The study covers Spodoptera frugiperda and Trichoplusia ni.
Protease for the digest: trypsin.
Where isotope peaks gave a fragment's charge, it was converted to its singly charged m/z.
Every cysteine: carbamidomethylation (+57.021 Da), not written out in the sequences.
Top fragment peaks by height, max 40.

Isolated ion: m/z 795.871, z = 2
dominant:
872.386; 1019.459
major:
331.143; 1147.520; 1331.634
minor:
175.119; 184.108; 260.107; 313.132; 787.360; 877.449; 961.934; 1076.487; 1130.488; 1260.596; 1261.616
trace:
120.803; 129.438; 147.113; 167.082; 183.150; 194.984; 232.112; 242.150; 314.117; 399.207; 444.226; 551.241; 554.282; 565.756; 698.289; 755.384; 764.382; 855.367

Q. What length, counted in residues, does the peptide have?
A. It has 13 residues.

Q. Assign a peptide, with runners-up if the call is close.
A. QMAIQFPSHNMMR - 0.99

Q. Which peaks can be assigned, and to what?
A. 872.386 (y(7)), 1019.459 (y(8)), 1147.520 (y(9)), 331.143 (b(3)), 1331.634 (y(11)), 1130.488 (y(9)-NH3), 1260.596 (y(10)), 260.107 (b(2)), 175.119 (y(1)), 313.132 (b(3)-H2O), 787.360 (p-NH3(2+)), 314.117 (b(3)-NH3), 444.226 (b(4)), 855.367 (y(7)-NH3), 242.150 (internal-IQ), 551.241 (y(4)), 232.112 (a(2))

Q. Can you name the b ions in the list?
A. b2, b3 and b4.

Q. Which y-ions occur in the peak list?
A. y1, y4, y7, y8, y9, y10 and y11.

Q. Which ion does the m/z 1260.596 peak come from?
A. At m/z 1260.596: y(10), corresponding to the last 10 residues (IQFPSHNMMR), charge 1+.

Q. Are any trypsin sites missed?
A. Missed cleavages: none.